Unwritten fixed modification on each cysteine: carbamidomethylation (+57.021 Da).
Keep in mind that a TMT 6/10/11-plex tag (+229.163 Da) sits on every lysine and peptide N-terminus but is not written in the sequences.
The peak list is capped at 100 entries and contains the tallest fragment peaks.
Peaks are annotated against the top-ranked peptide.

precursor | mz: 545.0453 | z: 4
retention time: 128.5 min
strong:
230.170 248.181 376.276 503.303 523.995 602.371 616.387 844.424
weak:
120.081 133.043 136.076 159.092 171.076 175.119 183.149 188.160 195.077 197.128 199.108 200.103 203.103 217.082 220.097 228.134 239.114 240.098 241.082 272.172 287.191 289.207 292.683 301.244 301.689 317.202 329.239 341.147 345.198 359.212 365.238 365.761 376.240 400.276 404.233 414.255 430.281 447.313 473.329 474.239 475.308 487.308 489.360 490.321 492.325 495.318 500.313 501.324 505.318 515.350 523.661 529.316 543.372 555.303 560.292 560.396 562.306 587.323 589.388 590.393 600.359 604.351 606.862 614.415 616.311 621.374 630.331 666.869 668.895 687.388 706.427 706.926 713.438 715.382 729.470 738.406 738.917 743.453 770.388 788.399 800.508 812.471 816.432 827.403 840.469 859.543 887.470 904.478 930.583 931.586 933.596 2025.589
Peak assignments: y1 (376.276), y2 (505.318), y3 (602.371), y3(2+) (301.689), y14(2+) (887.470), b1 (317.202), b2 (404.233), b3 (503.303), b4 (616.387), b5 (729.470), b6 (800.508), y2-H2O (487.308), y3-H2O(2+) (292.683), a1 (289.207), a2 (376.240), a3 (475.308), whole tag (230.170)
Peptide: SSVLIAQQTDTSDPEK (prob. 0.99)
Formula: C87[13C]8H159N21[15N]2O34
Error: -5.0 ppm
Cleavages seen: 9 of 15
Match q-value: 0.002
Protein: Ran GTPase-activating protein 1 (RANGAP1, P46060)
Precursor neutral mass: 2176.152 Da
Order not shown by the fragments: Q7-D13

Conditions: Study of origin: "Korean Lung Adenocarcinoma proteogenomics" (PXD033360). The sample under study is from Homo sapiens. The sample: material: lung tissue; clinical group: never-smoker lung adenocarcinoma without EGFR or ALK alteration; extract: tryptic peptides, high-pH reversed-phase fraction, global proteome; fraction: 10. The digest was prepared with trypsin. Note that the data were acquired on Q Exactive with HCD fragmentation.